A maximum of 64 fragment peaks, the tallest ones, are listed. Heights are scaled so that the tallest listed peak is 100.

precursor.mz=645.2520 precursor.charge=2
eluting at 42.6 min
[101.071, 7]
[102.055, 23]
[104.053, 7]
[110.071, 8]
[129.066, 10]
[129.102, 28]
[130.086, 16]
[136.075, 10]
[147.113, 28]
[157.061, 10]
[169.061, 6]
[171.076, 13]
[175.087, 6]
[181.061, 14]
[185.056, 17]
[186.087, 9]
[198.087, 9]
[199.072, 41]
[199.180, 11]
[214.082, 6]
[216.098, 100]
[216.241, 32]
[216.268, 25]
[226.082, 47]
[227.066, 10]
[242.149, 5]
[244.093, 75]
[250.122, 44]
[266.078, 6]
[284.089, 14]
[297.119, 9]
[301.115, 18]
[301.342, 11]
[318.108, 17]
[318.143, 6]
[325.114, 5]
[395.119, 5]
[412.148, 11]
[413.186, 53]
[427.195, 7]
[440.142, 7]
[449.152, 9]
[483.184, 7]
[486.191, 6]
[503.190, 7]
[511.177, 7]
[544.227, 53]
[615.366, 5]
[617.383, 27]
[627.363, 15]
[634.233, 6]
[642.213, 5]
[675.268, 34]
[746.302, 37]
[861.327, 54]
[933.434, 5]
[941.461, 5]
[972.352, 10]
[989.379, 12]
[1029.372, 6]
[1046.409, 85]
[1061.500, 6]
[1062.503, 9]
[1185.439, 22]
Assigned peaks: y1 +K = 147.11, y2 +C = 250.12, y3 +Y = 413.19, y4 +M = 544.23, y5 +M = 675.27, y6 +A = 746.30, y7 +D = 861.33, y8 +Q = 989.38, y9 +G = 1046.41, b2 +NE = 244.09, b3 +G = 301.12, y1-H2O = 129.10, y1-NH3 = 130.09, y8-NH3 = 972.35, y8-H2O^2+ = 486.19, b2-H2O = 226.08, b2-NH3 = 227.07, b3-NH3 = 284.09, b4-NH3 = 412.15, a2 = 216.10, int. GQ = 186.09, int. DAMM = 449.15, immonium Q = 101.07, immonium E = 102.06, immonium M = 104.05, immonium Y = 136.08
Ranking: {"NEGQDAMMYCK": "99%"}
Molecular formula: C51H80N14O19S3
Intensity explained: 66%
Cleavages seen: 9 of 10
Protein match: Neuroplastin (Nptn, P97300)
Taxon: Mus musculus

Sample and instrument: The sample analysed here came from Mus musculus. The sample: strain: C57BL/10J; extract: SDS lysate, MED FASP LysC and trypsin digest. The protein sample was treated with trypsin for digestion. Recorded with HCD fragmentation (instrument: Q Exactive HF).